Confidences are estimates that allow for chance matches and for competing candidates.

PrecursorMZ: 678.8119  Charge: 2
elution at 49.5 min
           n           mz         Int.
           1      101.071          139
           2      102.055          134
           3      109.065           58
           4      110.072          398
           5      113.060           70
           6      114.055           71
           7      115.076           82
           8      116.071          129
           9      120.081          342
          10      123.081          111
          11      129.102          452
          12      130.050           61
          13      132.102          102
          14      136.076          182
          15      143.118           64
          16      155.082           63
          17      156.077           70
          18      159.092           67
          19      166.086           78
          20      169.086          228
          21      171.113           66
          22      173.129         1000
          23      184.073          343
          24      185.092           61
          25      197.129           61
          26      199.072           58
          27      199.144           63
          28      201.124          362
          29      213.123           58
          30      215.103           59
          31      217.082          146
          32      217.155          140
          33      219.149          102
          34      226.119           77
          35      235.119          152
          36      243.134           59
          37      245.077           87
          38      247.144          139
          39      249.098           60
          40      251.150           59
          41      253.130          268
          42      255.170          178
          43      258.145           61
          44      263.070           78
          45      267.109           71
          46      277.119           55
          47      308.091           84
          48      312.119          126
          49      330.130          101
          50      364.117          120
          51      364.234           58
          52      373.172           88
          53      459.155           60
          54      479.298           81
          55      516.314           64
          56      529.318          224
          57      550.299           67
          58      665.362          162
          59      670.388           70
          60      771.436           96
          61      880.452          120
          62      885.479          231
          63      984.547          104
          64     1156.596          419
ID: [Acetyl]-ATDM[Oxidation]SQGELIHP [0.99]
Mods: acetylation on the N-terminus and oxidation on M4; Elemental formula: C56H89N15O22S; Matched intensity: 22%; Bond coverage: 8 of 11; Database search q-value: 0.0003; From protein: Heterochromatin protein 1-binding protein 3 (Hp1bp3, Q3TEA8); Residues: 2-13; Measured neutral mass: 1355.609 Da
Fragment assignments: 116.071 is y1, 253.130 is y2, 479.298 is y4, 665.362 is y6, 880.452 is y8, 114.055 is b1, 215.103 is b2, 330.130 is b3, 235.119 is y2-H2O, 312.119 is b3-H2O, 459.155 is b4-H2O, 101.071 is Q immonium, 102.055 is E immonium, 110.072 is H immonium
Likely co-fragmented peptide: TVGDVNTDRPGLL (2+, m/z 678.86): 132.102 is y1, 201.124 is b2, 258.145 is b3, 373.172 is b4, 670.388 is y6, 771.436 is y7, 885.479 is y8, 984.547 is y9, 1156.596 is y11

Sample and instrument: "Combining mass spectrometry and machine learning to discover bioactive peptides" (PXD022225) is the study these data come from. organism=Mus musculus. Conditions of this sample: material: brain; strain: C57BL/KS; genotype: Lepr db/+; health: lean control; time: age 15 weeks. Proteolytic digestion was not part of the sample preparation. Fragmentation method: HCD.